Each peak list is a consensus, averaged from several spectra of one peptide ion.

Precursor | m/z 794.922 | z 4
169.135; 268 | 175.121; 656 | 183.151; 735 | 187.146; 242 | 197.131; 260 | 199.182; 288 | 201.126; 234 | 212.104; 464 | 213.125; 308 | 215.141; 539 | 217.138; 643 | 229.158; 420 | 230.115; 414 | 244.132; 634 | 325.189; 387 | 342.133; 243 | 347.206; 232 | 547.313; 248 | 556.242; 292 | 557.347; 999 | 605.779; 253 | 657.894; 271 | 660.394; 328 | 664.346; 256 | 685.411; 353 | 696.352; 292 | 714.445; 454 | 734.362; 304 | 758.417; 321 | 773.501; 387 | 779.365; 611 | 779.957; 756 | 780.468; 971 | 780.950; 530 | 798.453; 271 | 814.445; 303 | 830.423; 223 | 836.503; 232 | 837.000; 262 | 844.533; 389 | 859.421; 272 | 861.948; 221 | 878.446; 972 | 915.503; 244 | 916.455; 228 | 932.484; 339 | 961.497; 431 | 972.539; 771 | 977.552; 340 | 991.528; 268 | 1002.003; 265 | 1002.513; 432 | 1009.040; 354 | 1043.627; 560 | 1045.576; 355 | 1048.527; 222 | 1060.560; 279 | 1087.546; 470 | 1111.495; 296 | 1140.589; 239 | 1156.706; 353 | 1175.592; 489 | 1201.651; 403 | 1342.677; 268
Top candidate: LLKEWQPDEIIVGLPLNMDGTEQPLTAR [90%]
Elemental formula: C142H230N36O44S
Calculated mass: 3175.6587 Da
Source protein: Putative pre-16S rRNA nuclease (yqgF, P0A8I1)
Position in protein: 48-75
Taxon: Escherichia coli
Peak annotations: 169.135 [b3-H2O++], 175.121 [y1], 199.182 [a2], 325.189 [int(PLN)], 342.133 [int(PDE)], 347.206 [y3], 557.347 [y5], 685.411 [y6], 780.468 [b6-H2O], 798.453 [b6], 814.445 [y7], 915.503 [y8], 972.539 [y9], 1045.576 [b18++], 1087.546 [y10]

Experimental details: Species sampled: Escherichia coli. Fragmentation by HCD.